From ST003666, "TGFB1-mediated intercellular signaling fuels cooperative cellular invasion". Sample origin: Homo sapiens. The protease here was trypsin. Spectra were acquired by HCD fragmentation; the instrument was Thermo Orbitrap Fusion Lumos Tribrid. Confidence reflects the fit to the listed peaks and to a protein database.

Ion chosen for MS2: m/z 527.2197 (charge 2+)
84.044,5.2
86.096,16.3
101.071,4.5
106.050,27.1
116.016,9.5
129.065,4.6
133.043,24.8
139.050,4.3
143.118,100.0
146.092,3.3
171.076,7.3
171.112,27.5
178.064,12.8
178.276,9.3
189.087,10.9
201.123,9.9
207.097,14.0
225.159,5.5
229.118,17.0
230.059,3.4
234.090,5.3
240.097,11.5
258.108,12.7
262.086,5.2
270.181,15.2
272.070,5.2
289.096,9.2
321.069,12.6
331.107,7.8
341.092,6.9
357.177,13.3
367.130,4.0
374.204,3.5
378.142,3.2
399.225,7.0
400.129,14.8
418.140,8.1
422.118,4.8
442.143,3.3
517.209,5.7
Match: GIVEQC[+57.0215]C[+57.0215]TS
Chance of being right: 99%
Modified residues: carbamidomethylation on C6 and carbamidomethylation on C7; Molecular formula: C40H68N12O17S2; Calculated monoisotopic mass: 1052.4267 Da; Mass error: -1.7 ppm; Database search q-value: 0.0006; Protein match: Insulin (INS, P01308); Position in protein: 90-98; Measured neutral mass: 1052.425 Da
Assigned peaks: y1+ = 106.050 | y2+ = 207.097 | y3+ = 367.130 | b2+ = 171.112 | b3+ = 270.181 | b4+ = 399.225 | y2-H2O+ = 189.087 | a2+ = 143.118 | int. VE-CO = 201.123 | int. VE = 229.118 | int. C[+57.0215]T-CO = 234.090 | int. EQ-H2O = 240.097 | int. EQ = 258.108 | int. C[+57.0215]T = 262.086 | int. QC[+57.0215] = 289.096 | int. C[+57.0215]C[+57.0215] = 321.069 | int. VEQ = 357.177 | int. EQC[+57.0215]-H2O = 400.129 | int. EQC[+57.0215] = 418.140 | int. C[+57.0215]C[+57.0215]T = 422.118 | int. VEQC[+57.0215] = 517.209 | Imm-E-H2O = 84.044 | Imm-L/I = 86.096 | Imm-Q = 101.071 | Imm-C(cam) = 133.043